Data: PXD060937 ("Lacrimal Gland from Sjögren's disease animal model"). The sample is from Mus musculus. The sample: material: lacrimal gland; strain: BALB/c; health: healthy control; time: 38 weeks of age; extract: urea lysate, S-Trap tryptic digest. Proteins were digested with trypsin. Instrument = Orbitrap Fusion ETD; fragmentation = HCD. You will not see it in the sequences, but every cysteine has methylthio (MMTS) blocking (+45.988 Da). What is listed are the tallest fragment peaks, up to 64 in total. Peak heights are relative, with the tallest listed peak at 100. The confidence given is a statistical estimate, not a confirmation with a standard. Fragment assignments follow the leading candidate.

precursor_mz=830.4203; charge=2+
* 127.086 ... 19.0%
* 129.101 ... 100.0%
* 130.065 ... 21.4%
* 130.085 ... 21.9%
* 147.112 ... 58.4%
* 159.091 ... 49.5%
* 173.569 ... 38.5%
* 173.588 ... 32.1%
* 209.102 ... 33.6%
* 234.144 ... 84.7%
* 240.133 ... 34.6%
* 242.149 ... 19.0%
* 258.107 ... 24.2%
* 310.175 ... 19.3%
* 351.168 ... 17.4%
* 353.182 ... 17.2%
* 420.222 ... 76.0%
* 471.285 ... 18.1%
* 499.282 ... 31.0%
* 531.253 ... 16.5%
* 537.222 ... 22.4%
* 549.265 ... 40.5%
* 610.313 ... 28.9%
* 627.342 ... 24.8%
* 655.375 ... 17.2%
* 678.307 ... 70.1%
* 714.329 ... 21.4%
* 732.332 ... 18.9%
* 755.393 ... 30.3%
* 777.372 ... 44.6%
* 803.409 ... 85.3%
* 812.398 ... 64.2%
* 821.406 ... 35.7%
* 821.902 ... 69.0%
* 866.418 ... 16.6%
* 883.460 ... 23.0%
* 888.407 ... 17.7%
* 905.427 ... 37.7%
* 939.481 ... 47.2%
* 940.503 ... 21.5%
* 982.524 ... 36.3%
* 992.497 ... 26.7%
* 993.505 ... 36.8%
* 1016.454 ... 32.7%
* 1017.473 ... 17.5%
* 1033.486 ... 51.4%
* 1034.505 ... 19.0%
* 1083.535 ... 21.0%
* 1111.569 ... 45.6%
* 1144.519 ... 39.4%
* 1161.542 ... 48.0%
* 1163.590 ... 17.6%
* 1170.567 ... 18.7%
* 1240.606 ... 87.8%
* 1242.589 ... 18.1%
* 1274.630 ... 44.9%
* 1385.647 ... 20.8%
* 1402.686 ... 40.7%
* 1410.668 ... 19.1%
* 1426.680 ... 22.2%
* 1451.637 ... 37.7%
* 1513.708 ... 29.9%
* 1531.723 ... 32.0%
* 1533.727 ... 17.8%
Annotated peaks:
m/z 147.11: y1 +K
m/z 234.14: y2 +S
m/z 420.22: y3 +W
m/z 549.27: y4 +E
m/z 678.31: y5 +E
m/z 777.37: y6 +V
m/z 905.43: y7 +Q
m/z 1033.49: y8 +Q
m/z 1161.54: y9 +Q
m/z 1274.63: y10 +L
m/z 1402.69: y11 +Q
m/z 1531.72: y12 +E
m/z 499.28: b4
m/z 627.34: b5 +Q
m/z 755.39: b6 +Q
m/z 883.46: b7 +Q
m/z 982.52: b8 +V
m/z 1111.57: b9 +E
m/z 1240.61: b10 +E
m/z 1426.68: b11 +W
m/z 1513.71: b12 +S
m/z 129.10: y1-H2O
m/z 130.09: y1-NH3
m/z 531.25: y4-H2O
m/z 888.41: y7-NH3
m/z 1016.45: y8-NH3
m/z 1144.52: y9-NH3
m/z 1385.65: y11-NH3
m/z 240.13: b2-H2O
m/z 610.31: b5-NH3
m/z 866.42: b7-NH3
m/z 471.29: a4
m/z 821.41: parent-H2O(2+)
m/z 821.90: parent-NH3(2+)
m/z 242.15: int QL
m/z 258.11: int EQ
m/z 159.09: imm. W
Candidate peptides:
- KEQLQQQVEEWSK	99%
PTMs: none | Molecular formula: C72H114N20O25 | Calculated monoisotopic mass: 1658.8264 Da | Explained intensity: 67% | Backbone bonds with an ion: 12 of 12 | From protein: Transport and Golgi organization protein 1 homolog (Mia3, Q8BI84) | Location: 1387-1399 | Neutral mass: 1658.826 Da